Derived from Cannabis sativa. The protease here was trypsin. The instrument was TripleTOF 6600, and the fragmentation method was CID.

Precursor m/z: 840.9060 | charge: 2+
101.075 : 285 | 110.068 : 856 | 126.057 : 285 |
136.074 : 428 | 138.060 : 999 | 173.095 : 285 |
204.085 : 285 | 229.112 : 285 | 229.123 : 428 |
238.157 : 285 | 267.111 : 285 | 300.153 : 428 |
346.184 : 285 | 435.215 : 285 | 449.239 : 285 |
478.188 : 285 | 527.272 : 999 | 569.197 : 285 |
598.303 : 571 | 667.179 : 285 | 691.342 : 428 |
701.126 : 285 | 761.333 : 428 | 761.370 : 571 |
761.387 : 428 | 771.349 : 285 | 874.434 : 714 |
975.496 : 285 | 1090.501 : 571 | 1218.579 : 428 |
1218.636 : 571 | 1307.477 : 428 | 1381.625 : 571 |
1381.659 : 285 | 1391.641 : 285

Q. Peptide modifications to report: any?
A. No.

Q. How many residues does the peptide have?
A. A total of 14 residues.

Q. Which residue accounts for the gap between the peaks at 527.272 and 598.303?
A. The distance between the peaks is 71.031, which fits the residue mass of alanine (A), 71.037.

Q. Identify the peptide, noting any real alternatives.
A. IDAYQDTLYAHTNR
Match probability: 99%
Alternatives: none close

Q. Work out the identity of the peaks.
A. 136.074 is imm(Y) | 229.123 is b2 | 300.153 is b3 | 449.239 is internal TLYA | 527.272 is y4 | 598.303 is y5 | 691.342 is y11 2+ | 761.370 is y6 | 975.496 is y8 | 1218.579 is y10 | 1381.659 is y11

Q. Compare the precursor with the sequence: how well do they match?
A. The calculated m/z equals 840.9025; accordingly, the error equals +4.2 ppm.

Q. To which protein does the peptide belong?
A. Pectinesterase (F8388_027176, A0A7J6FP55), residues 368 to 381 (other genes whose proteins hold it: 1).

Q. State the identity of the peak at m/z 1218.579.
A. That peak, m/z 1218.579, is y10: the last 10 residues (QDTLYAHTNR), charge 1+.